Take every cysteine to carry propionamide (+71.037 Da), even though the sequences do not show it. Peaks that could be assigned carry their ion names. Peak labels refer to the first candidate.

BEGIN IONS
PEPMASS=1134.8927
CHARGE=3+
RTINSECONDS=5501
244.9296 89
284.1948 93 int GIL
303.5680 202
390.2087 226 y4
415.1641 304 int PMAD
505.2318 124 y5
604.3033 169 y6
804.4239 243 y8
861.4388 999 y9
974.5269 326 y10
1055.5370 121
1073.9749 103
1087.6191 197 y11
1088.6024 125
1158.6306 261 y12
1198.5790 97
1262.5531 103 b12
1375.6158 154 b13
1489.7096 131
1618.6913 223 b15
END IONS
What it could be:
1. DQDFHSGTFGGILNEPMADLVALLGSLVDASGR (prob. 90%)
Modified residues: none
Mass error: +0.0 ppm
Matched intensity: 80%
Bond coverage: 11 of 32
From protein: Carnosine dipeptidase 1 (CNDP1, F1MWP9)
Position in protein: 257-289

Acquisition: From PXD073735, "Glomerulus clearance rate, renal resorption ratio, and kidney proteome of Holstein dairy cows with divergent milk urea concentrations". Taxonomy: Bos taurus. Conditions of this sample: strain: German Holstein; material: kidney cortex and medulla; medium: total mixed ration, 15% crude protein. Proteins were proteolysed with trypsin. MS instrument: Q Exactive HF.